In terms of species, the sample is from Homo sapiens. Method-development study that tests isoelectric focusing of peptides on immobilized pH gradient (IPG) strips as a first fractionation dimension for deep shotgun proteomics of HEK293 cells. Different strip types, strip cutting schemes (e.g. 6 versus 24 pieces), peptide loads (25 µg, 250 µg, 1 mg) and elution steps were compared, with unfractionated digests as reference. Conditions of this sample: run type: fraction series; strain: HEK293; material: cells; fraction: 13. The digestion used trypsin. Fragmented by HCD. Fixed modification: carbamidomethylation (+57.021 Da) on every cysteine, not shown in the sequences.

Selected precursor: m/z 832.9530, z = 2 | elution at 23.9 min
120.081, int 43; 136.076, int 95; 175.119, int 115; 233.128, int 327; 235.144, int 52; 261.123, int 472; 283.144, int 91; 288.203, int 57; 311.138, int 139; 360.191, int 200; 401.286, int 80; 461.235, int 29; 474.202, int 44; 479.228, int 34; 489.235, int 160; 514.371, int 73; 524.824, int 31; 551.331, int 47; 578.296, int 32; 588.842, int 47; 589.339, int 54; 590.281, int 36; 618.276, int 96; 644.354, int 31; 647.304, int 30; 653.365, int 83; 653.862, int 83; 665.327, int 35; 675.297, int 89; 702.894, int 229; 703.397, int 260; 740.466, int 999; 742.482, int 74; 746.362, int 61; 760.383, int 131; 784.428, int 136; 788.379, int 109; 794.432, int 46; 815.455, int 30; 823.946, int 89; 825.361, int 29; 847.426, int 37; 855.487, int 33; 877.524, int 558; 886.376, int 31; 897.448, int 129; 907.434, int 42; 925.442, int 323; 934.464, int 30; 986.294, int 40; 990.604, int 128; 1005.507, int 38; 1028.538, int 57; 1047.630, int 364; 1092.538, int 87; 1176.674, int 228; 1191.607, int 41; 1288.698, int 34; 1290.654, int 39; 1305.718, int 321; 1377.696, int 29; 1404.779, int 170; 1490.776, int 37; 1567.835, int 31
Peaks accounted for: 175.119 [y1 +R], 288.203 [y2 +I], 401.286 [y3 +I], 514.371 [y4 +I], 740.466 [y6 +PQ[Deamidated]], 877.524 [y7 +H], 990.604 [y8 +L], 1047.630 [y9 +G], 1176.674 [y10 +E], 588.842 [y10^2], 1305.718 [y11 +E], 653.365 [y11^2], 1404.779 [y12 +V], 702.894 [y12^2], 1567.835 [y13 +Y], 784.428 [y13^2], 261.123 [b2 +PY], 360.191 [b3 +V], 489.235 [b4 +E], 618.276 [b5 +E], 675.297 [b6 +G], 788.379 [b7 +L], 925.442 [b8 +H], 1377.696 [b12], 1490.776 [b13 +I], 1288.698 [y11-NH3], 644.354 [y11-H2O^2], 907.434 [b8-H2O], 233.128 [a2], 590.281 [a5], 647.304 [a6], 760.383 [a7], 897.448 [a8], 823.946 [p-H2O^2], 136.076 [immonium Y], 589.339 [y10^2 iso1], 653.862 [y11^2 iso1], 703.397 [y12^2 iso1]
Peptide matches:
1) PYVEEGLHPQ[Deamidated]IIIR (99%)
PTMs: deamidation on Q10
Chemical formula: C77H121N19O22
Species: Homo sapiens